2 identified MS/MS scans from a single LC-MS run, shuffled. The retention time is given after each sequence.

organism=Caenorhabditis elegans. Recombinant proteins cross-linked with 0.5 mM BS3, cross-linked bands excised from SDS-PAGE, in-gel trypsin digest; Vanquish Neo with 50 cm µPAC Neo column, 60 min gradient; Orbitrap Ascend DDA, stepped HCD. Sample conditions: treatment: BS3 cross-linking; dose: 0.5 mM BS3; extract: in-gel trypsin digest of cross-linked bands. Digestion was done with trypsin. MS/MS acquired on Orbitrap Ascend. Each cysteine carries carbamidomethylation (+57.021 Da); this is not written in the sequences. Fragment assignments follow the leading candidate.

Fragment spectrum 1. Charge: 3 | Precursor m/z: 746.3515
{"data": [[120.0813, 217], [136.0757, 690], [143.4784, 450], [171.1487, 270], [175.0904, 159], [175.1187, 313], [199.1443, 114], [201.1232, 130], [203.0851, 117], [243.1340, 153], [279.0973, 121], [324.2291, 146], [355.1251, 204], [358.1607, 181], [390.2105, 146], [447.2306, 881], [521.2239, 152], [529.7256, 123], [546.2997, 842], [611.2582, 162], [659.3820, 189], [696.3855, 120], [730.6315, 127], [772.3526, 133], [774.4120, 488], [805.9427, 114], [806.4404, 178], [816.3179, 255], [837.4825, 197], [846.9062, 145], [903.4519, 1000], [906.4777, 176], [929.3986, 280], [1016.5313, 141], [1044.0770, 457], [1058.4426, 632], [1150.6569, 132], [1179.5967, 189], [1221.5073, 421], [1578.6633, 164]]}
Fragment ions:
* 175.1187 = y1+ +R
* 390.2105 = y3+ +TN
* 447.2306 = y4+ +G
* 546.2997 = y5+ +V
* 659.3820 = y6+ +I
* 774.4120 = y7+ +D
* 903.4519 = y8+ +E
* 1016.5313 = y9+ +I
* 1179.5967 = y10+ +Y
* 816.3179 = b7+
* 929.3986 = b8+ +L
* 1058.4426 = b9+ +E
* 1221.5073 = b10+ +Y
* 1578.6633 = b13+ +IED
* 243.1340 = LE internal
* 358.1607 = IED internal
* 521.2239 = YIED internal
* 136.0757 = immonium Y
Candidate: (me2)-NPNEEGM(ox)LEYIEDIVGTNR
Confidence in the match: 85%
Alternative assignments: none close
Elution time: 63.0 minutes

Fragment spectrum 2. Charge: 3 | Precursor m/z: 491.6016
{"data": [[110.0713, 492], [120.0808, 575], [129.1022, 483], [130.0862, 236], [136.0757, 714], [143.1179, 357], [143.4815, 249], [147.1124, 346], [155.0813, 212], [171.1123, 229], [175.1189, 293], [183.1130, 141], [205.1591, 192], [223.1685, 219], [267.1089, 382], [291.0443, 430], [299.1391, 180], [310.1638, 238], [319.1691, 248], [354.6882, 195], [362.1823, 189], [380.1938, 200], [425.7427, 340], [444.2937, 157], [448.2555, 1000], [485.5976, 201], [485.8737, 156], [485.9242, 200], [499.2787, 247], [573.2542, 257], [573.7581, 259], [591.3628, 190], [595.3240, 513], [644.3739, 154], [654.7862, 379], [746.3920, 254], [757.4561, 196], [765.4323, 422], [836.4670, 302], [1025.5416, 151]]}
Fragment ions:
* 147.1124 = y1+ +K
* 448.2555 = y4+ +PGF
* 595.3240 = y5+ +F
* 765.4323 = y7+ +GL
* 836.4670 = y8+ +A
* 267.1089 = b2+ +HE
* 380.1938 = b3+ +L
* 319.1691 = b5++ +KE
* 354.6882 = b6++ +A
* 1025.5416 = b9+ +GLF
* 129.1022 = y1-H2O+
* 130.0862 = y1-NH3+
* 362.1823 = b3-H2O+
* 310.1638 = b5-H2O++
* 485.5976 = parent-H2O+++
* 485.9242 = parent-NH3+++
* 143.1179 = GL-CO internal
* 155.0813 = PG internal
* 171.1123 = GL internal
* 110.0713 = immonium H
* 120.0808 = immonium F
Candidate: HELKEAGLFPGFK
Confidence in the match: 99%
Alternative assignments: none close
Elution time: 48.6 minutes